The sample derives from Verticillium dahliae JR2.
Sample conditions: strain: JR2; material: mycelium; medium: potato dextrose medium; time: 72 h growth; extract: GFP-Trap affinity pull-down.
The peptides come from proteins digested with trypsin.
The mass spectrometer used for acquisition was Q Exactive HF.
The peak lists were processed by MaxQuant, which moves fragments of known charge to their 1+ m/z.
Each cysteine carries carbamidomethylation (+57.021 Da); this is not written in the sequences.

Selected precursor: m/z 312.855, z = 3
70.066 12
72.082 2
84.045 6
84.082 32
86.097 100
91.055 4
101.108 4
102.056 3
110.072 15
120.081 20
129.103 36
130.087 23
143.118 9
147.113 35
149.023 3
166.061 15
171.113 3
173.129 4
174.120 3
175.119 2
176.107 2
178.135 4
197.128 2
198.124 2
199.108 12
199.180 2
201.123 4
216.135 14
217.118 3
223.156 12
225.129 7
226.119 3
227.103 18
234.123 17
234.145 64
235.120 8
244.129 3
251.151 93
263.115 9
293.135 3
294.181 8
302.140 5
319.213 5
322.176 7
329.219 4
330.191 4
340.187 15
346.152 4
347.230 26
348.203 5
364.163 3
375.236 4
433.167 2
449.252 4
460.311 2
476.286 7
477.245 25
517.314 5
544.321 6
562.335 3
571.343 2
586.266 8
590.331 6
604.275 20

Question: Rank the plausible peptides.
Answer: LHPELLSK (99%)

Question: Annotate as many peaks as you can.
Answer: 86.097 = imm(L/I), 251.151 = b2, 234.145 = y2, 129.103 = y1-18, 147.113 = y1, 84.082 = imm(K-17), 347.230 = y3, 477.245 = b4, 130.087 = y1-17, 227.103 = internal PE, 340.187 = internal PEL, 110.072 = imm(H), 216.135 = y2-18, 223.156 = a2, 70.066 = imm(P), 199.108 = internal PE-28, 235.120 = internal HP, 322.176 = internal PEL-18, 84.045 = imm(E-18), 590.331 = b5, 348.203 = b3, 173.129 = internal LS-28, 346.152 = internal HPE-18, 329.219 = y3-18, 449.252 = a4, 101.108 = imm(K), 330.191 = b3-18, 201.123 = internal LS, 217.118 = y2-17, 364.163 = internal HPE, 174.120 = y3^2+, 562.335 = a5, 102.056 = imm(E), 460.311 = y4, 571.343 = y5-18